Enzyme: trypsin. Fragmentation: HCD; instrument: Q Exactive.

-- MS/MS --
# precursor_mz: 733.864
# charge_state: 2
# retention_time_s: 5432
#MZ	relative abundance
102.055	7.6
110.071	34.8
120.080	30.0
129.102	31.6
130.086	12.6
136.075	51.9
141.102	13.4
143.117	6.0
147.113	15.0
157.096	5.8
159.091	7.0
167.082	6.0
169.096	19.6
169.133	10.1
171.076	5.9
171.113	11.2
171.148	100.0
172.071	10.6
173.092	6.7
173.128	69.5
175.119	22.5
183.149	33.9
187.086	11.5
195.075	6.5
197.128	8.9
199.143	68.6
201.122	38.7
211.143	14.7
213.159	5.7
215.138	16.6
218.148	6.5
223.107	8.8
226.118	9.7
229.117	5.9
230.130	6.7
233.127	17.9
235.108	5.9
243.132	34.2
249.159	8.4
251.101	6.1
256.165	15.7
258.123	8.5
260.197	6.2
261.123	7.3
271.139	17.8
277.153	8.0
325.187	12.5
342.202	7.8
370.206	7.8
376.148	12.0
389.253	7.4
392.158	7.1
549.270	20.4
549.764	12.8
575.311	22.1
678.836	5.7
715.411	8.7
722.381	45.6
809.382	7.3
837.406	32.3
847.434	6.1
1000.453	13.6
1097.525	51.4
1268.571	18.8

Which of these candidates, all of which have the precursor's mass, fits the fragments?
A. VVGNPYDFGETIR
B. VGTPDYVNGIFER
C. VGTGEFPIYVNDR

Option A.

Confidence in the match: very strong
Peak assignments: 171.148 -> a2, 199.143 -> b2, 136.075 -> immonium Y, 1097.525 -> y9, 722.381 -> y6, 837.406 -> y7, 129.102 -> internal VG-CO, 120.080 -> immonium F, 175.119 -> y1, 575.311 -> y5, 549.270 -> y9(2+), 233.127 -> internal PY-CO, 271.139 -> internal VGN, 215.138 -> internal TI, 256.165 -> b3, 376.148 -> internal PYD, 172.071 -> internal GN, 197.128 -> internal TI-H2O, 370.206 -> b4, 102.055 -> immonium E, 389.253 -> y3, 261.123 -> internal PY, 157.096 -> internal VG